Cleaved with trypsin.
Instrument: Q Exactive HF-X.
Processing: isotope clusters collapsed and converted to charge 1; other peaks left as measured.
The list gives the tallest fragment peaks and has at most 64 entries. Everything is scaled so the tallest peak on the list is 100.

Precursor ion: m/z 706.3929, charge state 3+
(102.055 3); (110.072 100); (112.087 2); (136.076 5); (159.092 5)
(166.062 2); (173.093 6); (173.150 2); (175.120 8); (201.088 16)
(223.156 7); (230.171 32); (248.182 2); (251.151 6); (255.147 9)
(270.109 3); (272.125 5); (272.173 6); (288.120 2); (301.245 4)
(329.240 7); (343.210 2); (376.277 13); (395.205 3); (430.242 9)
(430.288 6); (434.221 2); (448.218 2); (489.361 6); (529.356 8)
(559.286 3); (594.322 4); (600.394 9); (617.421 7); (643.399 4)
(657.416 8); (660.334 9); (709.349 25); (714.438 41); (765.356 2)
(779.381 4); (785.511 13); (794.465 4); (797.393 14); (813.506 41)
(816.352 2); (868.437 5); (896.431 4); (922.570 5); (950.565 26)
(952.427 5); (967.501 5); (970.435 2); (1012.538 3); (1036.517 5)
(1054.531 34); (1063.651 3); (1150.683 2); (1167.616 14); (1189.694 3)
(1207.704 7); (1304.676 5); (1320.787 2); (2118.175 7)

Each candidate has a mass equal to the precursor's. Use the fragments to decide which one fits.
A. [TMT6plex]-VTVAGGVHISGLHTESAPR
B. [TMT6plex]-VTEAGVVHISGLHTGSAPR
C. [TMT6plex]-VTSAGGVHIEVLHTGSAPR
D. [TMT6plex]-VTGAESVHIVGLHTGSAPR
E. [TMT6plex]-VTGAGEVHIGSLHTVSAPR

A, that is, [TMT6plex]-VTVAGGVHISGLHTESAPR. Matched b and y ions by option: 23 for A, 6 for B, 6 for C, 6 for D and 6 for E.

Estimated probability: 99%
Fragment matches:
102.055 → immonium E
110.072 → immonium H
112.087 → immonium R-NH3
175.120 → y1
223.156 → int HI-CO
230.171 → cleaved tag
251.151 → int HI
255.147 → y2-NH3
270.109 → int ESA-H2O
272.173 → y2
288.120 → int ESA
301.245 → a1
329.240 → b1
343.210 → y3
395.205 → int HISG
430.242 → y4
430.288 → b2
529.356 → b3
559.286 → y5
600.394 → b4
657.416 → b5
660.334 → y6
714.438 → b6
779.381 → y7-H2O
785.511 → a7
797.393 → y7
813.506 → b7
922.570 → a8
950.565 → b8
967.501 → y9
1036.517 → y10-H2O
1054.531 → y10
1063.651 → b9
1150.683 → b10
1167.616 → y11
1189.694 → b11-H2O
1207.704 → b11
1304.676 → y12
1320.787 → b12